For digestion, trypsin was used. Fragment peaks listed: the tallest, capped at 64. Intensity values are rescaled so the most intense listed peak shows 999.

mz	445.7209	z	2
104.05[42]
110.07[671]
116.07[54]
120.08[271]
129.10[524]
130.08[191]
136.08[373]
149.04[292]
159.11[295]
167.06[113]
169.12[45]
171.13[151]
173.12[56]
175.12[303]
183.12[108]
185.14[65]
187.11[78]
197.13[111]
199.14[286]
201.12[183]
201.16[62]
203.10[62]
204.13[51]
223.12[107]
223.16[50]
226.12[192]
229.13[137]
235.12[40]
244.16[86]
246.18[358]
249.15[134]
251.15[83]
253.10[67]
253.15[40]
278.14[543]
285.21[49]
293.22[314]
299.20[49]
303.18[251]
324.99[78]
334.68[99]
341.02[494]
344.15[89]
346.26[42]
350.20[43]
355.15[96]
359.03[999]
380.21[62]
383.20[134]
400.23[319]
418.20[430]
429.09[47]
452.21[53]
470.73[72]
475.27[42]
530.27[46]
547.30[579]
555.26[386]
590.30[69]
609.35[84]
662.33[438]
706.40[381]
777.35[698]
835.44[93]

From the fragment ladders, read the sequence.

The precursor has m/z 445.7209 and charge 2+, which gives a neutral mass of 889.427 Da.

Take water plus a proton (19.018) as the start and read the y series from the C-terminus:
y1 175.12: +156.10 = R
y2 303.18: +128.06 = Q
y3 400.23: +97.05 = P
y4 547.30: +147.07 = F
y5 662.33: +115.03 = D
y6 777.35: +115.02 = D
Gap from the last y ion to MH+: 113.08 = L/I

The sequence assigned to this spectrum is IDDFPQR, and its computed mass is 889.429 Da. The steps do not tell L from I, so the letters chosen there are not shown by the ladders.

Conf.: high
Fragment matches:
immonium F	120.08
y1	175.12
a2	201.12
y2	303.18
b3	344.15
y3-NH3	383.20
y3	400.23
y4-NH3	530.27
y4	547.30
y5	662.33
y6	777.35